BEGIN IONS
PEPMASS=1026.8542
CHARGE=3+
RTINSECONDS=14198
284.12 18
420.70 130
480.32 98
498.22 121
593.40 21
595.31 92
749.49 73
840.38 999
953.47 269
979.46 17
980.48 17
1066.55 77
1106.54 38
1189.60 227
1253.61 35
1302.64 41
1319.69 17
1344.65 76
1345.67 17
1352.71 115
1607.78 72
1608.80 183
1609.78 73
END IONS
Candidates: {"LGIPVIGVVDTNSSPEGVDYIIPGN(-17.03)DDAIR": "35%", "none of these": "65%"}
Measured neutral mass: 3077.541 Da
Assignments: 840.38 is y8 | 420.70 is y8++ | 953.47 is y9 | 1066.55 is y10 | 1344.65 is y12 | 480.32 is b5 | 593.40 is b6 | 749.49 is b8 | 284.12 is internal PEG | 498.22 is internal PEGVD

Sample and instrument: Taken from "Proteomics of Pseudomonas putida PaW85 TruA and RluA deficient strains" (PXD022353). organism=Pseudomonas putida KT2440. The sample: strain: PaW85 (KT2440 isogenic); material: whole cells; genotype: rluA deletion; medium: M9 glucose + casamino acids; time: mid-log phase. The protease used was trypsin. Measured on LTQ Orbitrap XL.